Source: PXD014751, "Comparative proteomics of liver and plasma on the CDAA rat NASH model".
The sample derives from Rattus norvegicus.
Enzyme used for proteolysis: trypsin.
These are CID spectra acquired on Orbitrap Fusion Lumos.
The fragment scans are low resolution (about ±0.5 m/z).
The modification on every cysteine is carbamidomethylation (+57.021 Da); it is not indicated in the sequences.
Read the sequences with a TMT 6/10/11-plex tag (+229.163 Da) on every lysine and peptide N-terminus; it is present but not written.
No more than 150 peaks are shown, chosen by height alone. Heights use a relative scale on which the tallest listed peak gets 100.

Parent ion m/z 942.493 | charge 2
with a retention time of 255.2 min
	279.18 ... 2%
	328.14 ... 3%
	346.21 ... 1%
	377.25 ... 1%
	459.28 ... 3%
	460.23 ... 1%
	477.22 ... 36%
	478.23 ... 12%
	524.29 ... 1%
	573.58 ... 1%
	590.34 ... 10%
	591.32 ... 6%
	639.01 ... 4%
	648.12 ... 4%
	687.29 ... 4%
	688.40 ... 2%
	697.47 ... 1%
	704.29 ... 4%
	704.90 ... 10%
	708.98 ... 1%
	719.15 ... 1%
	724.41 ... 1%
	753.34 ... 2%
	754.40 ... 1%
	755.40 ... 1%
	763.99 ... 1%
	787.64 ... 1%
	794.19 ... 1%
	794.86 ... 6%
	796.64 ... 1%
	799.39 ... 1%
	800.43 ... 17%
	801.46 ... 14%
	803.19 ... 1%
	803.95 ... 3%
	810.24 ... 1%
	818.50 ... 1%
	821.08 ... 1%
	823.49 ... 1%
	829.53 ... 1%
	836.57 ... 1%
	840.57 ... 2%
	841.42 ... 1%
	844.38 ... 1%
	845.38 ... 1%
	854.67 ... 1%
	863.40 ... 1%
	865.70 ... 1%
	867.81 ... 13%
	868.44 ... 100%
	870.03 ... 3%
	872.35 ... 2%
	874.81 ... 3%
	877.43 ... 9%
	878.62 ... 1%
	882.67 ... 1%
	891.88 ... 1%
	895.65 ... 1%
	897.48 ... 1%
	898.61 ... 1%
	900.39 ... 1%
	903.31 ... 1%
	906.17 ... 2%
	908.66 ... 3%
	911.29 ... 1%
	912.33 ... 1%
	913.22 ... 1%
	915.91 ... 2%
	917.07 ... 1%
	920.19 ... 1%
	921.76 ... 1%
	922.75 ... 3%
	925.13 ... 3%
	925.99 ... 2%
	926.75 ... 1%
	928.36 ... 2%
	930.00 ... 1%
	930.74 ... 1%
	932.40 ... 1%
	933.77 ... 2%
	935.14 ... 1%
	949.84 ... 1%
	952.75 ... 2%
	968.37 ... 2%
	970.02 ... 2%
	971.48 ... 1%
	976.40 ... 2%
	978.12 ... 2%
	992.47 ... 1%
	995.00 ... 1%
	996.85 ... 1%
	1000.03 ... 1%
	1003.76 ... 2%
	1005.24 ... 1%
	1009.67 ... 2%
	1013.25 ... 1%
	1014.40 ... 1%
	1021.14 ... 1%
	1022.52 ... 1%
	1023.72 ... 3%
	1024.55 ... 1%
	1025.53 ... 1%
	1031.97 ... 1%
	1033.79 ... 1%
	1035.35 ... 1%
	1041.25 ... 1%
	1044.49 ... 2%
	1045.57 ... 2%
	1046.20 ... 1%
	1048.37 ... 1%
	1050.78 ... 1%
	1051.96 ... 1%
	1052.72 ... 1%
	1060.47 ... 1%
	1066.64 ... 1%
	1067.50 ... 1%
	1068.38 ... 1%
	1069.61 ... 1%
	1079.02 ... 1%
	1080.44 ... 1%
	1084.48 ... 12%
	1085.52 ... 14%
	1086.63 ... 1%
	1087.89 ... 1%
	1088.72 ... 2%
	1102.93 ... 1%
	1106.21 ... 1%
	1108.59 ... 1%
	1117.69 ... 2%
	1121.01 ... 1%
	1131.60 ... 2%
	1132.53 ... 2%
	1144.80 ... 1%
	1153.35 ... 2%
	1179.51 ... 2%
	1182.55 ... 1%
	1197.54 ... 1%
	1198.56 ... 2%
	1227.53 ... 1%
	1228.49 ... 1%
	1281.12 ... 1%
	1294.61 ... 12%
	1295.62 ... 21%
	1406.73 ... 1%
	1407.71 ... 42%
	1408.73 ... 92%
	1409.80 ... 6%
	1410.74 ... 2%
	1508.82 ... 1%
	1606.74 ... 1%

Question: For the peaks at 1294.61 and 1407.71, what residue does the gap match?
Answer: gap=113.10; residue=leucine or isoleucine (L/I); residue mass=113.08

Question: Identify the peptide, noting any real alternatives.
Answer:
1) FFYLPM(ox)SYLPTFL (prob. 0.98)

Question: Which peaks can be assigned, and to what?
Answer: 459.28 is y4-H2O, 460.23 is y4-H2O M+1, 477.22 is y4, 478.23 is y4 M+1, 590.34 is y5, 687.29 is b3, 688.40 is b3 M+1, 753.34 is y6, 754.40 is y6 M+1, 800.43 is b4, 1044.49 is b6, 1084.48 is y9, 1294.61 is b8, 1407.71 is b9

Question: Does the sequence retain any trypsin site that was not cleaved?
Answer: Count: 0.

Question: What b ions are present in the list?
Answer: b3, b4, b6, b8 and b9.

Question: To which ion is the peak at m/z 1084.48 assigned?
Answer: The ion at m/z 1084.48 is y9, corresponding to the last 9 residues (PMSYLPTFL), charge 1+.